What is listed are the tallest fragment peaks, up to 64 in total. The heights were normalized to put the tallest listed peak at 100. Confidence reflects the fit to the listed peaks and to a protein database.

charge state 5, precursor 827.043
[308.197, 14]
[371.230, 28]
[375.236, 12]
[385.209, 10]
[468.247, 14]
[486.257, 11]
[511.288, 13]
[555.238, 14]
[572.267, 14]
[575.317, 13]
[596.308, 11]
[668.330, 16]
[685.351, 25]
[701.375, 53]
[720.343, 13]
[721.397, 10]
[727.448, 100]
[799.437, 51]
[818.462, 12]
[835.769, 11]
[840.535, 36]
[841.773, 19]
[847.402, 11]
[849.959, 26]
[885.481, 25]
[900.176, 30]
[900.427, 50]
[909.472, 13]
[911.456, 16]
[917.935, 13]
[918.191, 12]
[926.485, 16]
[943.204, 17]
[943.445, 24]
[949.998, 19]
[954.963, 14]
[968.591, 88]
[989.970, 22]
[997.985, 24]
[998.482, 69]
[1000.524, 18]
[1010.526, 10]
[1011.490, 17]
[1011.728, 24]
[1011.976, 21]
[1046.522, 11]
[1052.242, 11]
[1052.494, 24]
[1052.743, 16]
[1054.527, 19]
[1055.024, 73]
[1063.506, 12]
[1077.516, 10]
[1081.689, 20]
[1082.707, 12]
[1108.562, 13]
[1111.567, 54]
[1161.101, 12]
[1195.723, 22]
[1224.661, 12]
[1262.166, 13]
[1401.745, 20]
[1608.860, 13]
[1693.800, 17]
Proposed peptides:
1. DGVLTLANNVTPAKDVPPLSETEATPVPIKDMEIAQTQK [high]
PTMs: none
Matched intensity: 27%
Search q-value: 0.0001
Protein match: Microtubule-associated protein 4 (MAP4, P27816)
Taxon: Homo sapiens
Precursor neutral mass: 4130.179 Da
Order taken from the database: D1-L4, L6-V16, P17-L19, S20-E21, P26-V27, P28-I29, D31-I34, A35-K39
Labelled peaks: 308.20: internal PPL | 371.23: internal GVLT | 385.21: b4 | 468.25: b5-18 | 486.26: b5 | 511.29: internal PAKDV | 575.32: y5 | 596.31: y10(2+) | 701.38: y12(2+) | 799.44: y14(2+) | 841.77: y23(3+) | 849.96: y15(2+) | 885.48: y16(2+) | 950.00: y17(2+) | 1000.52: y18(2+) | 1063.51: y9 | 1108.56: y20(2+) | 1262.17: y23(2+) | 1401.75: y12 | 1608.86: b16
Apparently also in the isolation window: SLEQNIQLPAALLSR [z=2] - 375.24: y3 | 572.27: b5 | 685.35: b6 | 727.45: y7 | 840.54: y8 | 968.59: y9 | 1195.72: y11

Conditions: The study's record names Homo sapiens and Mus musculus. The enzyme used for digestion was trypsin. Run on Q Exactive.